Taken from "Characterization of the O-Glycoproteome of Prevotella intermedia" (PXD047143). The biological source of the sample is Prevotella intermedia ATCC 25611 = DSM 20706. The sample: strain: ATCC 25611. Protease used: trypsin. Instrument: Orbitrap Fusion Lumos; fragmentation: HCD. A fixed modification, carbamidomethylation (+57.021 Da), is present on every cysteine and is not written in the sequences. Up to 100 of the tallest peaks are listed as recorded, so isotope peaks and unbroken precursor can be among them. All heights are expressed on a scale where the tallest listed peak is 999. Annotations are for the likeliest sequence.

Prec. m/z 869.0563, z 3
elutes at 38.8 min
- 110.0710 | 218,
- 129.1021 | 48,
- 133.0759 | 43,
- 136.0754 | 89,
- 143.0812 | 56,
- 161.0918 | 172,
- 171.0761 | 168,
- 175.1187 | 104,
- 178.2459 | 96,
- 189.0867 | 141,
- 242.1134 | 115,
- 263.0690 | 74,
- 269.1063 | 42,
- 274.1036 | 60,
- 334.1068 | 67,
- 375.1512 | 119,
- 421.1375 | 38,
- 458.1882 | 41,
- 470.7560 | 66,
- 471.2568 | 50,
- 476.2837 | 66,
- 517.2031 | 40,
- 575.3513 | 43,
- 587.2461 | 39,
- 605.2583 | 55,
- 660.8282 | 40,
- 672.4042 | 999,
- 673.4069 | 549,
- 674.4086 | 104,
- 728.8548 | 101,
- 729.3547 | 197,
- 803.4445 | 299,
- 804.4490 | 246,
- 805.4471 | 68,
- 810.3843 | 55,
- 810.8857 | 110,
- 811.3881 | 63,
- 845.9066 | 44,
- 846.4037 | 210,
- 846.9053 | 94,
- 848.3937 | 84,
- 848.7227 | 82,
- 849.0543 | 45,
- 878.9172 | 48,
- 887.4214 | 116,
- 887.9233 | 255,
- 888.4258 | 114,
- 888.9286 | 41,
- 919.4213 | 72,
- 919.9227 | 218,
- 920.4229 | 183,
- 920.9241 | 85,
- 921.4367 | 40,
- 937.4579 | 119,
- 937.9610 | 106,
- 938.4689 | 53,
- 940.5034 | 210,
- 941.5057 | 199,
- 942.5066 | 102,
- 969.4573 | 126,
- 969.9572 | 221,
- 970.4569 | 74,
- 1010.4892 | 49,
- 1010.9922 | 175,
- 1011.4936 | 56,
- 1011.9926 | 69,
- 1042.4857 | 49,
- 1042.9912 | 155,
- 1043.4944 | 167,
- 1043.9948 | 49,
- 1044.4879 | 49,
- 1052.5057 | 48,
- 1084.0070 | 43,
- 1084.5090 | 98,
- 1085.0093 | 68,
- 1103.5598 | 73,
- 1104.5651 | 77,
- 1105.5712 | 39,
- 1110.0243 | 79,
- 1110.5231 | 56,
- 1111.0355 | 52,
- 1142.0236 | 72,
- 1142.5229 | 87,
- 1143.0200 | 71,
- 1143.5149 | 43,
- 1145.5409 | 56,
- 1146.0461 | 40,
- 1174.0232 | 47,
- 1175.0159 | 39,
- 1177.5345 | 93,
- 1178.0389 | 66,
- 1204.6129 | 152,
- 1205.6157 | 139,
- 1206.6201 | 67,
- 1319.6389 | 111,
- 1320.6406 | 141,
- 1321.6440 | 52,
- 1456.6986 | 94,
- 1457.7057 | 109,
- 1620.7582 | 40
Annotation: 672.40 y6, 673.41 y6 13C, 803.44 y7, 804.45 y7 13C, 110.07 Imm-H, 940.50 y8, 941.51 y8 13C, 161.09 a2, 171.08 b2-H2O, 1204.61 y10, 189.09 b2, 1320.64 y11 13C, 1205.62 y10 13C, 375.15 b4, 887.42 y15-CH4SO++, 242.11 b3-H2O, 1319.64 y11, 1457.71 y12 13C, 175.12 y1, 674.41 y6 13C2, 942.51 y8 13C2, 728.85 y12++, 1456.70 y12, 136.08 Imm-Y, 1104.57 y9 13C, 263.07 int(DM[+15.9949]), 1103.56 y9, 919.42 y15++, 805.45 y7 13C2, 1206.62 y10 13C2, 334.11 int(ADM[+15.9949]), 476.28 y4, 470.76 y8++, 274.10 int(SAD), 810.38 y13++, 605.26 b6-CH4SO, 1321.64 y11 13C2, 471.26 y8++ 13C, 1042.49 y17++, 1010.49 y17-CH4SO++, 845.91 y14++, 575.35 y5, 269.11 int(HM), 458.19 b5-CH4SO, 517.20 int(YHDT), 1105.57 y9 13C2, 421.14 int(SADM[+15.9949])
Peptide: TSADM[+15.9949]FVM[+15.9949]AYHDTYHMPVSITR, almost certain
Modified residues: oxidation on M5 and oxidation on M8
Calculated mass: 2604.1447 Da
Intensity explained: 56%
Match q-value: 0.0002
Neutral mass: 2604.147 Da
Order not shown by the fragments: T1-S2, A3-D4, F6-V7, S19-T21